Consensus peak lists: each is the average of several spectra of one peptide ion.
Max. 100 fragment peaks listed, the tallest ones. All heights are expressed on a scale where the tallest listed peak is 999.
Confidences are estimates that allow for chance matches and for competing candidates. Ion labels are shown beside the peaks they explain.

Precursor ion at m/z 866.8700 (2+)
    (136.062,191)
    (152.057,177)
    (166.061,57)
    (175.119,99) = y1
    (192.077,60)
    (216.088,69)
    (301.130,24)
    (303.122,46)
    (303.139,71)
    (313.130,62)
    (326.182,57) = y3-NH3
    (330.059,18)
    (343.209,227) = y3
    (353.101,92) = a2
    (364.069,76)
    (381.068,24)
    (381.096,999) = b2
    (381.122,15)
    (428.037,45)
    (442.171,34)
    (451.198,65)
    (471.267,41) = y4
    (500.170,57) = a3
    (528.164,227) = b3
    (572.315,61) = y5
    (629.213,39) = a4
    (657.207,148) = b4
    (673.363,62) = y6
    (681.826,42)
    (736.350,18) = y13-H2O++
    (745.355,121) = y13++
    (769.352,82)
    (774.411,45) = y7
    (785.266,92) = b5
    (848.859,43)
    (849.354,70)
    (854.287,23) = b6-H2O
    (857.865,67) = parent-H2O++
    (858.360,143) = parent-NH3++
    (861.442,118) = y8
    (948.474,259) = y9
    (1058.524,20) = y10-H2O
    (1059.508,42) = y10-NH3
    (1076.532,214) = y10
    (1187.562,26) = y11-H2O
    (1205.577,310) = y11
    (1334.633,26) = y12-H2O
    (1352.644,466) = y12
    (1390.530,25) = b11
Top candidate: Y[+79.9663]HFEQSSTTTQPAR [almost certain, 99%]
Mods: phosphorylation on Y1
Chemical formula: C71H106N21O28P
Matched intensity: 76%
Protein's organism: Escherichia coli
Residues whose order the peaks leave open: P12-A13

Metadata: Biological source: Escherichia coli. Fragmentation was done with HCD.